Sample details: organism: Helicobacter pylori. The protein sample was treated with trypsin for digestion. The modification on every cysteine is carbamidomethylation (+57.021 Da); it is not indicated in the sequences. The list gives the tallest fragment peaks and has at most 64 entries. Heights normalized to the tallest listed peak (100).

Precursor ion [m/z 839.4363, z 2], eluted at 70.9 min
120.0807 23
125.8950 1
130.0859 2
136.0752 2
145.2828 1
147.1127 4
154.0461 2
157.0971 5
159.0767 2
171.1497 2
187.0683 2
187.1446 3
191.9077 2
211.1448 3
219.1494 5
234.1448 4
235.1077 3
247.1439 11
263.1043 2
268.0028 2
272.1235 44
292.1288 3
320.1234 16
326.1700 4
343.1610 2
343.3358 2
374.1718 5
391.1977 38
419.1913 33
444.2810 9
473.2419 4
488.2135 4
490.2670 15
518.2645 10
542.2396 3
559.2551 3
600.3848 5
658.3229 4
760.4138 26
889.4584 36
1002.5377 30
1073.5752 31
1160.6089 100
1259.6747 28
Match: VGDFVSAIECRPLSK
Conf.: confident
Modifications: only the fixed ones
Chemical formula: C73H120N20O23S
Theoretical neutral mass: 1676.8556 Da
Bond coverage: 12 of 14
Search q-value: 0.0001
From protein: Small ribosomal subunit protein uS17 (rpsQ, P66449)
Residues: 58-72
Observed mass: 1676.858 Da
Order not fixed by the main ion series: V1-G2, P12-L13
Ion assignments: immonium F (120.0807); y1-NH3 (130.0859); y1 (147.1127); b2 (157.0971); internal SA (159.0767); internal PL (211.1448); internal FV-CO (219.1494); y2 (234.1448); internal DF-CO (235.1077); internal FV (247.1439); internal DF (263.1043); b3 (272.1235); internal GDF (320.1234); a4 (391.1977); b4 (419.1913); y4 (444.2810); a5 (490.2670); b5 (518.2645); y5 (600.3848); b7-H2O (658.3229); y6 (760.4138); y7 (889.4584); y8 (1002.5377); y9 (1073.5752); y10 (1160.6089); y11 (1259.6747)